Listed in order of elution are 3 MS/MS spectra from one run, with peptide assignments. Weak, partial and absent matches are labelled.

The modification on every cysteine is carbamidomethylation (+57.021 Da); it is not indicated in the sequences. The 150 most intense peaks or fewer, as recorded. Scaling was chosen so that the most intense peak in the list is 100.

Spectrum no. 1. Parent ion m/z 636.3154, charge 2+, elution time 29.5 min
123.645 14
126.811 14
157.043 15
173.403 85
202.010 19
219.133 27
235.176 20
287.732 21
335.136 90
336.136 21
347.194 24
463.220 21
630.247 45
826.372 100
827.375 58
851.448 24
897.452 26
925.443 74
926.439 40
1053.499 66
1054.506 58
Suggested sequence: ADDRGDPVVQLS (confidence 90%)
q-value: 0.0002
Protein match: L-lysine--8-amino-7-oxononanoate transaminase (bioK1, A0A0D8FYE0)
Observed mass: 1270.616 Da
Cleavage: one end was not made by the enzyme
What each peak is: 219.13 (y2); 347.19 (y3); 463.22 (b9^2); 630.25 (b6); 826.37 (b8); 827.38 (b8 13C); 925.44 (b9); 926.44 (b9 13C); 1053.50 (b10); 1054.51 (b10 13C)

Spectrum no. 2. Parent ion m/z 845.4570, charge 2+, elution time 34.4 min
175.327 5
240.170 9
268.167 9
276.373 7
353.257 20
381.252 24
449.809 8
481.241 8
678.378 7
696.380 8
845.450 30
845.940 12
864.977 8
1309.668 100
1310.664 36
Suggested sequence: GPLLGPSAYFMKSPPK (confidence 50%)
Observed mass: 1688.899 Da
What each peak is: 240.17 (a3); 268.17 (b3); 353.26 (a4); 381.25 (b4); 845.45 (prec^2); 1309.67 (y12); 1310.66 (y12 13C)

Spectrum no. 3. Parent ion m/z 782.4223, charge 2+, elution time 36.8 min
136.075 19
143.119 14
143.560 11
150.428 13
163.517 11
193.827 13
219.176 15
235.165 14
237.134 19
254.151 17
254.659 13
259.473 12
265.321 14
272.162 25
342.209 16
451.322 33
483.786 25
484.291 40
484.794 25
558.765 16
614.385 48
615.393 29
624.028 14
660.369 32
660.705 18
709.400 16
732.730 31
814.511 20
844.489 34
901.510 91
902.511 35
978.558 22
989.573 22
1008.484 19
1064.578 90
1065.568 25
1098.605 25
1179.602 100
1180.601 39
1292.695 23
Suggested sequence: GLTLDYGGSALLVQ[+0.9840]R (confidence 80%)
Observed mass: 1562.830 Da
What each peak is: 136.08 (Y immonium); 143.12 (a2); 254.15 (b3-H2O); 272.16 (b3); 844.49 (y8); 901.51 (y9); 902.51 (y9 13C); 1064.58 (y10); 1179.60 (y11); 1180.60 (y11 13C); 1292.70 (y12)

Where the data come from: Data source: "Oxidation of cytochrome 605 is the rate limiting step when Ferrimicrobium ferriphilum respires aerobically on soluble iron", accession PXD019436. Species sampled: Ferrimicrobium acidiphilum DSM 19497. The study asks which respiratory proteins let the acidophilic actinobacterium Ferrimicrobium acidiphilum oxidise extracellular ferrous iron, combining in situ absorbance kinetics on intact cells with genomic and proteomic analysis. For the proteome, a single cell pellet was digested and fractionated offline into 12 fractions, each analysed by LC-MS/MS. Recorded for this sample: strain: DSM 19497; material: cells. The proteins were cleaved with trypsin. MS2 spectra: HCD, acquired on Orbitrap Fusion.